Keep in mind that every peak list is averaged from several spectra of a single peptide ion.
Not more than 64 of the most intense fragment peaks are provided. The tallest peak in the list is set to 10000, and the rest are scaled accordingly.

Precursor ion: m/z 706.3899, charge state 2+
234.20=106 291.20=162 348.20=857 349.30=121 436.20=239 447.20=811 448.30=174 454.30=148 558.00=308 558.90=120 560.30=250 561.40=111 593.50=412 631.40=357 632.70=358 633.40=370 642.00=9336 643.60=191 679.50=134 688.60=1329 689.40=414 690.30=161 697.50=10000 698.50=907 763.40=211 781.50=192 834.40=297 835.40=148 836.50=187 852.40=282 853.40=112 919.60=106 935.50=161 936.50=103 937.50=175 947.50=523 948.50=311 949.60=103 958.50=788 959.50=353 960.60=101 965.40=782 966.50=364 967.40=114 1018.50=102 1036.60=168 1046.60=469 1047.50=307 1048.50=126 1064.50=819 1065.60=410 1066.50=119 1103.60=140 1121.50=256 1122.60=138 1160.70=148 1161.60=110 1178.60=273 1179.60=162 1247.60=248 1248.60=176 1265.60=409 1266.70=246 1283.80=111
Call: EPARPMVAIVGGSK
Confidence in the match: almost certain, 99%
Elemental formula: C61H106N18O18S | Calculated monoisotopic mass: 1410.7653 Da | Share of listed intensity explained: 80% | Backbone bonds with an ion: 11 of 13
Ion assignments: 348.20 y4 | 447.20 y5 | 560.30 y6 | 631.40 y7 | 958.50 y10 | 558.00 y11^2 | 593.50 y12^2 | 642.00 y13^2 | 852.40 b8 | 965.40 b9 | 1064.50 b10 | 1121.50 b11 | 1178.60 b12 | 1265.60 b13 | 436.20 b4-H2O | 763.40 b7-H2O | 834.40 b8-H2O | 947.50 b9-H2O | 1046.60 b10-H2O | 1247.60 b13-H2O | 697.50 precursor-H2O^2 | 448.30 y5+i | 561.40 y6+i | 853.40 b8+i | 959.50 y10+i | 966.50 b9+i | 1065.60 b10+i | 1122.60 b11+i | 1179.60 b12+i | 1266.70 b13+i

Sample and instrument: organism=Escherichia coli. Fragmented by CID. Fragment m/z values are accurate only to about 0.5.